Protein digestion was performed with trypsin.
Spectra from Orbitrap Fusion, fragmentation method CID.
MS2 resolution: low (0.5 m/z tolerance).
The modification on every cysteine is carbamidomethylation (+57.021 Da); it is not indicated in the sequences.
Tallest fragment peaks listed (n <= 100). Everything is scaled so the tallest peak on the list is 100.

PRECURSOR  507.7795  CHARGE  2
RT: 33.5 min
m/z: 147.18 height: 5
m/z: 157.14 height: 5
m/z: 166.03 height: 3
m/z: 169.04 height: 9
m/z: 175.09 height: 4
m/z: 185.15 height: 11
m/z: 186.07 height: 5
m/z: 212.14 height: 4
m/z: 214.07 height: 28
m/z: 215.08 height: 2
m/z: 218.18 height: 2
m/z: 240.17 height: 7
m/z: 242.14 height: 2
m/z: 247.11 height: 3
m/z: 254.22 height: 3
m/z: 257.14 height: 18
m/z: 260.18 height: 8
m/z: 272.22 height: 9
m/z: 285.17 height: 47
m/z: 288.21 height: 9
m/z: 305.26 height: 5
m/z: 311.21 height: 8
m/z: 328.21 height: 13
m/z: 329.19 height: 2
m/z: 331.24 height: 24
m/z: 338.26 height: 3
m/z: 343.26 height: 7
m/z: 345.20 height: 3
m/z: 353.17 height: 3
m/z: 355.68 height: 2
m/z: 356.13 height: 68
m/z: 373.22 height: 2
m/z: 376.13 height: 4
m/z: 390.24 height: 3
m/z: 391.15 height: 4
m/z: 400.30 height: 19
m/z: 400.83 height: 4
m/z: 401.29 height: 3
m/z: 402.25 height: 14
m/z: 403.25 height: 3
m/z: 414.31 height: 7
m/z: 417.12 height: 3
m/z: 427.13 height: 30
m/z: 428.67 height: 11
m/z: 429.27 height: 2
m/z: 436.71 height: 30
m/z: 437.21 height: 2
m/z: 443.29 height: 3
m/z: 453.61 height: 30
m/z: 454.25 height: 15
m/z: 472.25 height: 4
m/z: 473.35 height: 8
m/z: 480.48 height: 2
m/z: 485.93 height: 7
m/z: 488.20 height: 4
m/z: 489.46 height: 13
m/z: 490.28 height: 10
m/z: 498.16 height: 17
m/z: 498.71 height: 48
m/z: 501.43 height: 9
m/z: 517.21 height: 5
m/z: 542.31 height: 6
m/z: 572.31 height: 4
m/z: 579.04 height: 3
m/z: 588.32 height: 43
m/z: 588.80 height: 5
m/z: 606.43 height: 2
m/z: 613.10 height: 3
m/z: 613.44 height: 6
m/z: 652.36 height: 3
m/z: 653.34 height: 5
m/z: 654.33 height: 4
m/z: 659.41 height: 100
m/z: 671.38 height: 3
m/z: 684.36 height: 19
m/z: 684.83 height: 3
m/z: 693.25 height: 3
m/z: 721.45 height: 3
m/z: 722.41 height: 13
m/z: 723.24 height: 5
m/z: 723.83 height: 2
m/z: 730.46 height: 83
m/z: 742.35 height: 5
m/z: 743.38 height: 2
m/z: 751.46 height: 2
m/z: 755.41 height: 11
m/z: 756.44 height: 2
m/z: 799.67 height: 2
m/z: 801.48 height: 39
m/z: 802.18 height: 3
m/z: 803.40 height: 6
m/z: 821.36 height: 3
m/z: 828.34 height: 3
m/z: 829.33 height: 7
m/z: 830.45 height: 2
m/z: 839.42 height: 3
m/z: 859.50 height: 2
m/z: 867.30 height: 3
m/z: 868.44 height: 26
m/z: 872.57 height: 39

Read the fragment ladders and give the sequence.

With m/z 507.7795 and charge 2+, the precursor has a neutral mass of 1013.544 Da.

y ladder (C-terminus first), start = water + proton (19.018):
y1 147.18: +128.16 = K/Q
y2 260.18: +113.00 = L/I
y3 331.24: +71.06 = A
y4 402.25: +71.01 = A
y5 473.35: +71.10 = A
y6 588.32: +114.97 = D
y7 659.41: +71.09 = A
y8 730.46: +71.05 = A
y9 801.48: +71.02 = A
y10 872.57: +71.09 = A
Going from the last y ion to the whole peptide (MH+): 141.98 = a mass that would fit A + A

b ladder from the N-terminus, baseline proton = 1.007:
b? 214.07: +213.06 = a gap that may be G + R, or N + V (this step gives no order)
b? 285.17: +71.10 = A
b? 356.13: +70.96 = A
b? 427.13: +71.00 = A
b? 542.31: +115.18 = D
b? 684.36: +142.05 = a mass that would fit A + A
b? 755.41: +71.05 = A
b? 868.44: +113.03 = L/I
End of the b ladder to MH+ - H2O: 128.10 = K/Q

Together the steps give (141.98 Da)AAAADAAAL(K/Q), with each open stretch written as its mass. L stands for leucine or isoleucine, which have the same mass.

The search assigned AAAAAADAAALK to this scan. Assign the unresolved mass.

141.98 Da is AA, whose residues add up to 142.074.
Its calculated mass is 1013.551 Da, and the precursor gives 1013.544.

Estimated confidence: 0.99
Peaks accounted for: 147.18 is y1, 214.07 is b3, 242.14 is y2-H2O, 257.14 is a4, 260.18 is y2, 285.17 is b4, 328.21 is a5, 331.24 is y3, 338.26 is b5-H2O, 356.13 is b5, 402.25 is y4, 403.25 is y4 M+1, 427.13 is b6, 436.71 is y10²⁺, 473.35 is y5, 498.71 is prec-H2O²⁺, 542.31 is b7, 588.32 is y6, 659.41 is y7, 684.36 is b9, 730.46 is y8, 755.41 is b10, 756.44 is b10 M+1, 801.48 is y9, 868.44 is b11, 872.57 is y10